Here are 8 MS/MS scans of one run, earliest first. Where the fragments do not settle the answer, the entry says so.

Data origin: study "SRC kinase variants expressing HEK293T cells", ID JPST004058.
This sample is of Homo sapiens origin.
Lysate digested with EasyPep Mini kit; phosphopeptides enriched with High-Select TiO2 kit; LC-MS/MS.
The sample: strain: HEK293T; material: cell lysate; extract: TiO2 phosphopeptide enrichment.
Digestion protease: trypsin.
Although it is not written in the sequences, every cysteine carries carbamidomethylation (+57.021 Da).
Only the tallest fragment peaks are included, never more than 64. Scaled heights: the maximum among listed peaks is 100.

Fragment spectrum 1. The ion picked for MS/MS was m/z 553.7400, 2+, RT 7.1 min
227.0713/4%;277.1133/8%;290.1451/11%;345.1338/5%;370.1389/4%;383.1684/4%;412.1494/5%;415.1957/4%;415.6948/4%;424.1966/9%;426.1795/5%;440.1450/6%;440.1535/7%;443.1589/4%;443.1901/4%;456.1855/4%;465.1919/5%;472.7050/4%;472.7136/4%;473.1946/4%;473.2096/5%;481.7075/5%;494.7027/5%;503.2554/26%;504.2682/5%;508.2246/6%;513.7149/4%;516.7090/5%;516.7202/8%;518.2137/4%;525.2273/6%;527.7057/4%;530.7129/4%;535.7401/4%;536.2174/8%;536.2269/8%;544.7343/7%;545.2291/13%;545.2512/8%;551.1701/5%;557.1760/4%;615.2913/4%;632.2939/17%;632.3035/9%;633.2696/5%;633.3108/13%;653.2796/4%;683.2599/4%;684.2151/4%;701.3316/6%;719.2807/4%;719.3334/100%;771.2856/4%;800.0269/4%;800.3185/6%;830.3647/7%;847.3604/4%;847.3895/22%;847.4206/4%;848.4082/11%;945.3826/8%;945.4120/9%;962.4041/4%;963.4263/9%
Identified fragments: nothing assigned
Candidate sequences: no reliable match

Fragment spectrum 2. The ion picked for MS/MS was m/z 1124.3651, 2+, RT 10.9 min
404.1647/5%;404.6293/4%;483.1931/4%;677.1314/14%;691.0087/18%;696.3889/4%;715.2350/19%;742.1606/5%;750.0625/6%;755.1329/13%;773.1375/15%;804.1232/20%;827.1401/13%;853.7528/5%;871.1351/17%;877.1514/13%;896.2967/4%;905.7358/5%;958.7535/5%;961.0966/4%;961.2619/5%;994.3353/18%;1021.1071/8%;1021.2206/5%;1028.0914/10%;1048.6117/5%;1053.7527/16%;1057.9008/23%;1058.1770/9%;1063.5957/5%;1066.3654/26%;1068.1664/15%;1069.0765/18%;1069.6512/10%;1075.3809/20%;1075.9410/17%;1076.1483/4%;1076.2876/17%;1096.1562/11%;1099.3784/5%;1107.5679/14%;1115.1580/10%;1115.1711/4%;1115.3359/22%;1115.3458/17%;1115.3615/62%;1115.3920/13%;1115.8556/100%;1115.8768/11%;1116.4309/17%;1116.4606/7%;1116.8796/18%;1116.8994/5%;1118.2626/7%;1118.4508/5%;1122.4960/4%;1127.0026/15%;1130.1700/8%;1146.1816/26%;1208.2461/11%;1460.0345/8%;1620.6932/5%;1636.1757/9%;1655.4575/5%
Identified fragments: nothing assigned
Candidate sequences: no reliable match

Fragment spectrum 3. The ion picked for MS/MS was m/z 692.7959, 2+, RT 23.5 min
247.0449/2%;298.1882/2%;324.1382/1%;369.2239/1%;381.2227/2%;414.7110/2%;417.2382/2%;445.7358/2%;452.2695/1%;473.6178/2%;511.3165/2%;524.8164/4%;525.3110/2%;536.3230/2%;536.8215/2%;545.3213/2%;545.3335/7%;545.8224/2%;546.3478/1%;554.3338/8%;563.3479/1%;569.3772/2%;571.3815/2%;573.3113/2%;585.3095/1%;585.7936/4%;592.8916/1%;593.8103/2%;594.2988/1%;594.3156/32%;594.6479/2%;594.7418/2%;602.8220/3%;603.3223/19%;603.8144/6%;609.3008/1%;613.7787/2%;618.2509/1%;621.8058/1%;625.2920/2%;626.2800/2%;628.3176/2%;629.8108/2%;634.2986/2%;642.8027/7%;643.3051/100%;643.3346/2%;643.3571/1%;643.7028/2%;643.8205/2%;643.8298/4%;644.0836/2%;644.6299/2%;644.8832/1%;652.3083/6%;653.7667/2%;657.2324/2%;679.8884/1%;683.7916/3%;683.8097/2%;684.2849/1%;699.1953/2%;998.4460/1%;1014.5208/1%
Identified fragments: nothing assigned
Candidate sequences: unidentified

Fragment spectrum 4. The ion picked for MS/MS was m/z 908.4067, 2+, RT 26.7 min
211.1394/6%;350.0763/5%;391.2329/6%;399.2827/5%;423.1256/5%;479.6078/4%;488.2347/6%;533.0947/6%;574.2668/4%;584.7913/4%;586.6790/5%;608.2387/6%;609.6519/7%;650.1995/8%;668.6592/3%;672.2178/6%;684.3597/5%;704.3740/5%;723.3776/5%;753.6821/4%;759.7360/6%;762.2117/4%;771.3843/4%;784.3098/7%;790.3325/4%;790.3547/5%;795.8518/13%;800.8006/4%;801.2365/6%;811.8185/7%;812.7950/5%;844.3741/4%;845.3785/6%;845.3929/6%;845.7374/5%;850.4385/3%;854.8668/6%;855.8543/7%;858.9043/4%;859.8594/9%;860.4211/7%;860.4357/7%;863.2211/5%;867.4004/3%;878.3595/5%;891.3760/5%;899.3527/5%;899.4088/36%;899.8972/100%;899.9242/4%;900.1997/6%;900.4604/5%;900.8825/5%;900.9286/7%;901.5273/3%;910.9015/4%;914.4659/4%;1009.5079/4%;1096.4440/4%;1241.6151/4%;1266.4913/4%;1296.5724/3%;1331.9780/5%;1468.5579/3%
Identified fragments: nothing assigned
Candidate sequences: unidentified

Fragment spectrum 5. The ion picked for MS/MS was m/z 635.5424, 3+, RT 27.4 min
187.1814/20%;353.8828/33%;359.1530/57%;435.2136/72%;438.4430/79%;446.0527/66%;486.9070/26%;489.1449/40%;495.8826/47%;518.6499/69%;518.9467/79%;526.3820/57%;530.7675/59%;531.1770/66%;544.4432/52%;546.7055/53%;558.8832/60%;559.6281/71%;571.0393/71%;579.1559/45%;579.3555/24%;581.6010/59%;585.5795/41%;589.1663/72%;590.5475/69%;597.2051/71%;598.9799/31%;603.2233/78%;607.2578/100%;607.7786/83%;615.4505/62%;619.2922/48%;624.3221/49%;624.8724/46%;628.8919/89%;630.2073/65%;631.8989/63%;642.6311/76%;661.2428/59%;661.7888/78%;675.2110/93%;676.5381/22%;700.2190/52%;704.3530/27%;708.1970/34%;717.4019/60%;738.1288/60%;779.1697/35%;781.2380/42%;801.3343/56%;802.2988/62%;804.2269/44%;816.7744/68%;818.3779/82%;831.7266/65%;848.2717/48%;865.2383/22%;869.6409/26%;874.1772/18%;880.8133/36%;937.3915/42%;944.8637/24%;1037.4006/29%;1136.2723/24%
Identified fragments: nothing assigned
Candidate sequences: not identified

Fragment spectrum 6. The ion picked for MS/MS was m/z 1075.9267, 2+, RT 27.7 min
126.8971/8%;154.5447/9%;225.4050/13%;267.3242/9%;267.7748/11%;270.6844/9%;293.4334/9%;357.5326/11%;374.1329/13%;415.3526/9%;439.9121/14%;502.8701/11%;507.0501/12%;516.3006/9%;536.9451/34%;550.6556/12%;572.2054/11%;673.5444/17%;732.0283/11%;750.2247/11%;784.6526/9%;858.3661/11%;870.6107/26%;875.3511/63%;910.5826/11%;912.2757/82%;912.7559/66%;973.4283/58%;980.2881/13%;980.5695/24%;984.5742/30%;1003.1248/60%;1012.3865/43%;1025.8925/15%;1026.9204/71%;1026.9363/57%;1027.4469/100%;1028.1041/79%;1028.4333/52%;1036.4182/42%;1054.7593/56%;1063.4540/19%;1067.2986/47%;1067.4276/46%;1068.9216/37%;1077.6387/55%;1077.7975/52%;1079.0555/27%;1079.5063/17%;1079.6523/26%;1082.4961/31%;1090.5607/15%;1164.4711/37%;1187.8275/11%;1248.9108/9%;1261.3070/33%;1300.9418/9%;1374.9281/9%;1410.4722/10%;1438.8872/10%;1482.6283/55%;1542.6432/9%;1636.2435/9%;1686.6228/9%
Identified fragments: nothing assigned
Candidate sequences: no confident match

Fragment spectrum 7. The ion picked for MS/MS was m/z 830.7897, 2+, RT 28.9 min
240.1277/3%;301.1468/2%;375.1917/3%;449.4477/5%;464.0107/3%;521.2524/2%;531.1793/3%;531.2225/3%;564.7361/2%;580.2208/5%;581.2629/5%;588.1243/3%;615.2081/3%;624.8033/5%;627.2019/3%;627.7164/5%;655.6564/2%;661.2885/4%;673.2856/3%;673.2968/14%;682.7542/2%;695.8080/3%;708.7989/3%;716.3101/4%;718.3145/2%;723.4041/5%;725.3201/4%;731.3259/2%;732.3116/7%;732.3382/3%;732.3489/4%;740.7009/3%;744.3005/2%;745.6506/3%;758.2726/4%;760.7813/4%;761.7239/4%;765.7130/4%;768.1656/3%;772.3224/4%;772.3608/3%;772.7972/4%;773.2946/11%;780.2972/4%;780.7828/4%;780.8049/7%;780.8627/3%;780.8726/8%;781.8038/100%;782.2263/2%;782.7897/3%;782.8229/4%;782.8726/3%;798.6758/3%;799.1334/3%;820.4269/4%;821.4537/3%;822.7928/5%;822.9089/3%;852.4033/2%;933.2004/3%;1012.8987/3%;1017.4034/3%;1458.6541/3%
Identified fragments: nothing assigned
Candidate sequences: none found

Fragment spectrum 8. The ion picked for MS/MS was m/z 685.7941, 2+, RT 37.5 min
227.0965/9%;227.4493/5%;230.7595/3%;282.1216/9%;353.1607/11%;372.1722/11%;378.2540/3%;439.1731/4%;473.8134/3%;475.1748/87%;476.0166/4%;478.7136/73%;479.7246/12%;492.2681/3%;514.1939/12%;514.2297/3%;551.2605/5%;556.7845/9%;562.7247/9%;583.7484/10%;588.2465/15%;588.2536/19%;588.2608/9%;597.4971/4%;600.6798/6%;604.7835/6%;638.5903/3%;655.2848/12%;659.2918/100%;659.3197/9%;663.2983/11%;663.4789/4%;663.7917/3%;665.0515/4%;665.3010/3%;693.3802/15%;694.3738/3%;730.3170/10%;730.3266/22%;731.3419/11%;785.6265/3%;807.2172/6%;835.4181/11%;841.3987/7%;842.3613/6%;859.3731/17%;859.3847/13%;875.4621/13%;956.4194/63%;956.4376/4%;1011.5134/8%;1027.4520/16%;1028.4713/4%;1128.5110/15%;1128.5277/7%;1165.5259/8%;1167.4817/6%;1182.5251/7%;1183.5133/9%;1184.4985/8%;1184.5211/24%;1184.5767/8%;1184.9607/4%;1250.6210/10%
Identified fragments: nothing assigned
Candidate sequences: unidentified